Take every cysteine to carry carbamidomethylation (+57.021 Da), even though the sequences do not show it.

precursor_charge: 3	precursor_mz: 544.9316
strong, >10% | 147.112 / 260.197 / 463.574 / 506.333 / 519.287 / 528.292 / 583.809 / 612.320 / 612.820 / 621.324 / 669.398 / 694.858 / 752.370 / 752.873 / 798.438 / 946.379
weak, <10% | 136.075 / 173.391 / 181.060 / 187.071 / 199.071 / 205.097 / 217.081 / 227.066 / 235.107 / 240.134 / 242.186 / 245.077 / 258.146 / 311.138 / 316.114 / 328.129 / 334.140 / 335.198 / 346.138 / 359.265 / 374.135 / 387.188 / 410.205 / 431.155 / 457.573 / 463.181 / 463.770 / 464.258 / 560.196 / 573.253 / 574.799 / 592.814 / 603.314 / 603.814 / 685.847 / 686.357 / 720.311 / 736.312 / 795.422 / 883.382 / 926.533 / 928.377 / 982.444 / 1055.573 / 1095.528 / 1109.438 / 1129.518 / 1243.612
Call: EDFGEEKEYFVLK 99%
Elemental formula: C76H109N15O25; Theoretical neutral mass: 1631.7719 Da; Precursor mass error: +0.7 ppm; Bonds covered: 12 of 12; From protein: RNA polymerase-binding transcription factor CarD (carD, A0A0D8FXJ4)
Peak identities: 621.32 [y_10++], 694.86 [y_11++], 519.29 [y_8-H2O++], 798.44 [y_6+], 506.33 [y_4+], 583.81 [y_9-H2O++], 260.20 [y_2+], 669.40 [y_5+], 528.29 [y_8++], 612.82 [y_10-H2O++ isotope], 612.32 [y_10-H2O++], 946.38 [b_8-H2O+], 147.11 [y_1+], 463.57 [y_11+++], 752.87 [y_12++ isotope], 752.37 [y_12++], 136.08 [imm Y], 592.81 [y_9++], 227.07 [b_2-H2O+], 374.14 [b_3-H2O+], 359.27 [y_3+], 240.13 [internal-EK-H2O], 926.53 [y_7+], 245.08 [b_2+], 463.77 [y_7++], 431.16 [b_4-H2O+], 187.07 [internal-GE], 560.20 [b_5-H2O+], 685.85 [y_11-H2O++], 1055.57 [y_8+], 1109.44 [b_9-H2O+], 334.14 [internal-FGE], 217.08 [a_2+], 463.18 [internal-FGEE], 205.10 [internal-FG], 242.19 [y_2-H2O+], 311.14 [internal-YF], 258.15 [internal-EK], 335.20 [y_5++], 410.21 [internal-YFV], 316.11 [internal-GEE], 387.19 [internal-EEK]

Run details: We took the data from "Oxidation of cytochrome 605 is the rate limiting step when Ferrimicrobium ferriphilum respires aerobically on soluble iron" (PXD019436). The material is from Ferrimicrobium acidiphilum DSM 19497. Recorded for this sample: run type: fraction series; strain: DSM 19497; material: cells; fraction: basic reverse phase fraction 06. The digestion used trypsin. Spectra were recorded on Orbitrap Fusion using HCD fragmentation.